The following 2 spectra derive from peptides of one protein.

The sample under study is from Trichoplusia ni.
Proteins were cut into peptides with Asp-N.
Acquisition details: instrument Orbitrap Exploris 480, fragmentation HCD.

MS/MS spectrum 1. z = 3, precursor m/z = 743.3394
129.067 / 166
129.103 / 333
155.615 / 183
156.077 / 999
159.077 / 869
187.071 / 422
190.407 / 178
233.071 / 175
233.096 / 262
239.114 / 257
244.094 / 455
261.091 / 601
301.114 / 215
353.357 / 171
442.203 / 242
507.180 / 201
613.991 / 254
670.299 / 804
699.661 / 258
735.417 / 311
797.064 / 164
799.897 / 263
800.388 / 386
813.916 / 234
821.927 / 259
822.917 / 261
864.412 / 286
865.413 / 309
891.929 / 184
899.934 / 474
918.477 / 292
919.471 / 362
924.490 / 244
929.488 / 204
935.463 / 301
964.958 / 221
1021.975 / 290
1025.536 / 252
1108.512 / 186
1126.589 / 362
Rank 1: DANEAESWIREKEPMANTH, 99%
Ions assigned:
  129.07 y2++
  156.08 y1+
  159.08 a2+
  187.07 b2+
  239.11 y2-H2O+
  301.11 b3+
  442.20 y4+
  670.30 y6+
  799.90 y13++
  864.41 y14++
  899.93 y15++

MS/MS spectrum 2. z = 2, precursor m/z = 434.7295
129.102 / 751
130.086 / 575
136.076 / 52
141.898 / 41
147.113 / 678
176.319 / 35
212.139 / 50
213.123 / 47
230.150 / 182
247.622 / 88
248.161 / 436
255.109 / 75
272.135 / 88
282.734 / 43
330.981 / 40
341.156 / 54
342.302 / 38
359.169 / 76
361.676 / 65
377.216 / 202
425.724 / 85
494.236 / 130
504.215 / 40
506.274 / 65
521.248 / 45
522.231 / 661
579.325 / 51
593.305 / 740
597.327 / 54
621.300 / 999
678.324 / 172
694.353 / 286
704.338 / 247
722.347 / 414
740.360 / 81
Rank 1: DRSYVTK, 99%
Ions assigned:
  129.10 y1-H2O+
  130.09 y1-NH3+
  136.08 imm(Y)
  147.11 y1+
  230.15 y2-H2O+
  248.16 y2+
  255.11 b2-NH3+
  272.14 b2+
  341.16 b3-H2O+
  359.17 b3+
  361.68 b6++
  377.22 y6++
  425.72 prec-H2O++
  494.24 a4+
  506.27 internal RSYV
  522.23 b4+
  593.31 a5+
  597.33 y5+
  621.30 b5+
  694.35 a6+
  704.34 b6-H2O+
  722.35 b6+

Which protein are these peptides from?
Spectrin alpha chain isoform X1 (LOC113494614, A0A7E5VKL6).